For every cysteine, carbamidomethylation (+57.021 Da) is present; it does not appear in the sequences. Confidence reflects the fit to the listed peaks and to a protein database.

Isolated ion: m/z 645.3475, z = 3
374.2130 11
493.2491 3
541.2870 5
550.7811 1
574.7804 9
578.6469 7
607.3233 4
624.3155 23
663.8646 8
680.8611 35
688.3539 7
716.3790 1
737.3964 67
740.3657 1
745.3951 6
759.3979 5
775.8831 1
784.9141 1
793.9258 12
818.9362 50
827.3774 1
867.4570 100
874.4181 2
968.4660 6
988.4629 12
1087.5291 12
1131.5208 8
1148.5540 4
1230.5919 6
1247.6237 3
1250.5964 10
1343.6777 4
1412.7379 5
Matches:
- TVPYLIVYGTAYRDRF - 90%
Mods: none | Formula: C92H136N22O24 | Explained intensity: 73% | Bonds covered: 7 of 15 | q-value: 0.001 | Observed mass: 1933.021 Da | Order not shown by the fragments: T1-V2, G9-F16
Ions assigned: y(14)^2 867.4570 | y(12)^2 737.3964 | y(13)^2 818.9362 | y(11)^2 680.8611 | y(10)^2 624.3155 | y(9)^2 574.7804 | y(9)-NH3 1131.5208 | y(8)-NH3 968.4660 | y(10)-NH3 1230.5919 | y(11)-NH3 1343.6777 | y(9) 1148.5540 | y(8)^2 493.2491 | y(10) 1247.6237

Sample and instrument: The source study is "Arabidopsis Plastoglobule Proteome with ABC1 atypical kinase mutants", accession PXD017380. The sample derives from Arabidopsis thaliana. Recorded for this sample: strain: Col-0; time: 2.5 weeks growth; medium: soil, 16 hour photoperiod. The peptides come from proteins digested with trypsin. Instrument for these spectra: Q Exactive.